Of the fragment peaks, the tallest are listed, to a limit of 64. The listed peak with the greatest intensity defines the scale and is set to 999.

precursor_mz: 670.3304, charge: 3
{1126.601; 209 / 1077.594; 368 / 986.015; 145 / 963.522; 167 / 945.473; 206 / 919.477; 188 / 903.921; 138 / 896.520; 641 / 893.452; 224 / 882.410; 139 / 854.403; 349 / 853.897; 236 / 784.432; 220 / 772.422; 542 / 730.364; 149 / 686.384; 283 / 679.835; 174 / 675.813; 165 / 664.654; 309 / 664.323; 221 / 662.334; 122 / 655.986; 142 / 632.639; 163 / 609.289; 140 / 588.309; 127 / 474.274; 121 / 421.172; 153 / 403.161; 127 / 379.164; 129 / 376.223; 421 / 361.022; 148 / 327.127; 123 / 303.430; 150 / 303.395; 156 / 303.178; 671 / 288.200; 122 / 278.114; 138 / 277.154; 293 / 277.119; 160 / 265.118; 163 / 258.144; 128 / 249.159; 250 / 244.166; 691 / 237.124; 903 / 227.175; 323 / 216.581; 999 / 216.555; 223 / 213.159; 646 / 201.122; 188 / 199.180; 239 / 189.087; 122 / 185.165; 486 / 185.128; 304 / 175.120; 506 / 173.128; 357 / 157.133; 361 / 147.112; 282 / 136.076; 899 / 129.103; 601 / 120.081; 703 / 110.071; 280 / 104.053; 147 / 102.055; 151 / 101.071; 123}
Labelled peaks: none made
Candidates: not identified

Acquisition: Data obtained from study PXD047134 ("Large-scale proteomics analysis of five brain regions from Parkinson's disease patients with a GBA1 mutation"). Organism: Homo sapiens. Recorded for this sample: material: brain tissue; clinical group: idiopathic Parkinson's disease. Cleavage enzyme: trypsin. Instrument and fragmentation method: Q Exactive HF, HCD.